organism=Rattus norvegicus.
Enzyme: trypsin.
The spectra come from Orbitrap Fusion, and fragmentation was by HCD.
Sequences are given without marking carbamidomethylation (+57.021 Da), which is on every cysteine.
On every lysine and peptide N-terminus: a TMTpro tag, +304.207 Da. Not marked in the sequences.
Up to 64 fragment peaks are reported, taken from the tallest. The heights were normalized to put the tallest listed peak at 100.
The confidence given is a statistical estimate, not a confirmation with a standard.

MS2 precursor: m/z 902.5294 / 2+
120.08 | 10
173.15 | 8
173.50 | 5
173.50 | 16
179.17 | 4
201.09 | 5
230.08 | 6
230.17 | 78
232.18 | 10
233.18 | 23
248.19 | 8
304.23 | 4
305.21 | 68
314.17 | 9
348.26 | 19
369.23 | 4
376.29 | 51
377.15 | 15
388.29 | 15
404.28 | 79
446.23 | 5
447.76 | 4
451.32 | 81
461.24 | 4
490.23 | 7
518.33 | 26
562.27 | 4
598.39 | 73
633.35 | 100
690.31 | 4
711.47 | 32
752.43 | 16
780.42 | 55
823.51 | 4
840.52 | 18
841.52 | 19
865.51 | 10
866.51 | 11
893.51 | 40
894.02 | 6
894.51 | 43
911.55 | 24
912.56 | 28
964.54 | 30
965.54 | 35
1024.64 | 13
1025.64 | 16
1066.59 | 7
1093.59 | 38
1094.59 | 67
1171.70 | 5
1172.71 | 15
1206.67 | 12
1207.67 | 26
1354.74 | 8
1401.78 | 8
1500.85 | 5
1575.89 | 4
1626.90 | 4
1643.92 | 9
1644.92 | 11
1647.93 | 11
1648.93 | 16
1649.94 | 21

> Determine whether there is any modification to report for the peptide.
No, there is none to report.

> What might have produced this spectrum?
VNDFLAEIFK
Certainty: confident

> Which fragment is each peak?
120.08 [imm F], 201.09 [internal AE], 230.08 [internal ND], 305.21 [tag ion], 314.17 [internal LAE], 376.29 [a1], 377.15 [internal NDF], 404.28 [b1], 451.32 [y1], 461.24 [internal FLAE], 490.23 [internal NDFL], 518.33 [b2], 598.39 [y2], 633.35 [b3], 711.47 [y3], 752.43 [a4], 780.42 [b4], 840.52 [y4], 841.52 [y4 M+1], 865.51 [a5], 893.51 [b5], 894.02 [parent-17(2+)], 894.51 [b5 M+1], 911.55 [y5], 912.56 [y5 M+1], 964.54 [b6], 965.54 [b6 M+1], 1024.64 [y6], 1025.64 [y6 M+1], 1093.59 [b7], 1171.70 [y7], 1206.67 [b8]

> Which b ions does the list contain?
b1, b2, b3, b4, b5, b6, b7 and b8.

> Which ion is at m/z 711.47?
The peak at m/z 711.47 belongs to y3, i.e. the last 3 residues (IFK), charge 1+.